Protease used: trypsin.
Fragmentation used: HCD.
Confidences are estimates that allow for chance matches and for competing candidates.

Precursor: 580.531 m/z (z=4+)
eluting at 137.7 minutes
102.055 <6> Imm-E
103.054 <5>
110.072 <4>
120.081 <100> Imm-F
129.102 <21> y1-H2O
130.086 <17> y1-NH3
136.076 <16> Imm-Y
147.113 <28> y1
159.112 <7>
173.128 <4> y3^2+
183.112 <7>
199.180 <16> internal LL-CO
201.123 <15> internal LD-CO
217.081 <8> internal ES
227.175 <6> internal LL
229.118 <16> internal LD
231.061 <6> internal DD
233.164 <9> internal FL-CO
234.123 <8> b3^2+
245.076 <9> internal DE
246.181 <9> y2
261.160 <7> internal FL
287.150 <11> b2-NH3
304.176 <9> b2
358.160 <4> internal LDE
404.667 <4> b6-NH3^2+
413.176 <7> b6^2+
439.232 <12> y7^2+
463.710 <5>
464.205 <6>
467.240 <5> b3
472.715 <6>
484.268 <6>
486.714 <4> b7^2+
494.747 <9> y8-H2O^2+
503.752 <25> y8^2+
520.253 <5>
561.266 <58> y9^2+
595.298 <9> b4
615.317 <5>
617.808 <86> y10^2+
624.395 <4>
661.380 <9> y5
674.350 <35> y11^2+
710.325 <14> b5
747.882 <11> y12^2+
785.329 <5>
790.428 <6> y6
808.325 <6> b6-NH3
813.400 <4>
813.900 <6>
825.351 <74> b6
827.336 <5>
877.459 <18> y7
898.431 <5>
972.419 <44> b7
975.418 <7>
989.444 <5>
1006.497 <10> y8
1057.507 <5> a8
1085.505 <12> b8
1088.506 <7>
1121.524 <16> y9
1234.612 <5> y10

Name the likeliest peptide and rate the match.
FRYQDDFLLDESEC(cam)RVVK
Chance of being right: 99%
Also possible: none found

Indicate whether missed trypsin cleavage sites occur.
The sequence shows 2: after R2 and R15.

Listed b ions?
b2, b3, b4, b5, b6, b7 and b8.

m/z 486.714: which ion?
For m/z 486.714, the assignment is b7^2+: the first 7 residues (FRYQDDF), charge 2+.